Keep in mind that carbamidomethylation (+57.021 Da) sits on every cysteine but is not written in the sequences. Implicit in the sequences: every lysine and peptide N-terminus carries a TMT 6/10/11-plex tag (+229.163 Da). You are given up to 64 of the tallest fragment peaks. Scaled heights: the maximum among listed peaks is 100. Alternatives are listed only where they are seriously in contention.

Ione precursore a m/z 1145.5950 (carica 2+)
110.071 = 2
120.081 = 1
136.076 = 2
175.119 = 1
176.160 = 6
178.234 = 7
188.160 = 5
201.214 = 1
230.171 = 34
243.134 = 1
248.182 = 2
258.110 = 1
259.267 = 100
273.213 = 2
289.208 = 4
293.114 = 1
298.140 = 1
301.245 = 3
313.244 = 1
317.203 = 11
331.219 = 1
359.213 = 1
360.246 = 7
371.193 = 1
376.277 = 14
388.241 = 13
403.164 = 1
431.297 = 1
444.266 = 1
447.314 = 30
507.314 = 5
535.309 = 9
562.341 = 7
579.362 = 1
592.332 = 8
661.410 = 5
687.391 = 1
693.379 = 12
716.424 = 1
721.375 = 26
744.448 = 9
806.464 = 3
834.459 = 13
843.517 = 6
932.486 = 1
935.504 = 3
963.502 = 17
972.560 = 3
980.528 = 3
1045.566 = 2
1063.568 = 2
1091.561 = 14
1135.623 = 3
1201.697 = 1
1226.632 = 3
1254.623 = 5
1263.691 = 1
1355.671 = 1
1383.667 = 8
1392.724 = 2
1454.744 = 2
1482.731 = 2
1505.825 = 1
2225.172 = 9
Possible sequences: {"SAFGELEQYEVM[Oxidation]VDAK": 0.90}
Elemental formula: C96[13C]8H162N20[15N]2O33S
Calculated monoisotopic mass: 2289.1604 Da
Mass error: +6.5 ppm
Matched intensity: 64%
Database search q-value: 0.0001
Protein match: Uncharacterized protein YtzB (ytzB, O32065)
Residues: 77-92
Species: Bacillus subtilis
Residues whose order the peaks leave open: none
What each peak is: y1 = 376.277, y2 = 447.314, y3 = 562.341, y4 = 661.410, b1 = 317.203, b2 = 388.241, b3 = 535.309, b4 = 592.332, b5 = 721.375, b6 = 834.459, b7 = 963.502, b8 = 1091.561, b9 = 1254.623, b10 = 1383.667, b11 = 1482.731, y5-CH4SO = 744.448, y6-CH4SO = 843.517, y7-CH4SO = 972.560, y8-CH4SO = 1135.623, y10-CH4SO = 1392.724, a1 = 289.208, a2 = 360.246, a3 = 507.314, a5 = 693.379, a6 = 806.464, a7 = 935.504, a8 = 1063.568, a9 = 1226.632, a10 = 1355.671, a11 = 1454.744, internal EL = 243.134, internal EQ = 258.110, internal YE = 293.114, internal LEQ = 371.193, immonium F = 120.081, immonium Y = 136.076, whole tag = 230.171

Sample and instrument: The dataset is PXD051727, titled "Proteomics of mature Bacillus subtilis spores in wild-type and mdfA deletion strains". The sample was prepared from Bacillus subtilis PY79. Sample details: strain: PY79; material: mature spores; extract: high pH reversed-phase peptide fraction; fraction: 3. Proteolytic enzyme: trypsin. Spectra were acquired on Orbitrap Fusion.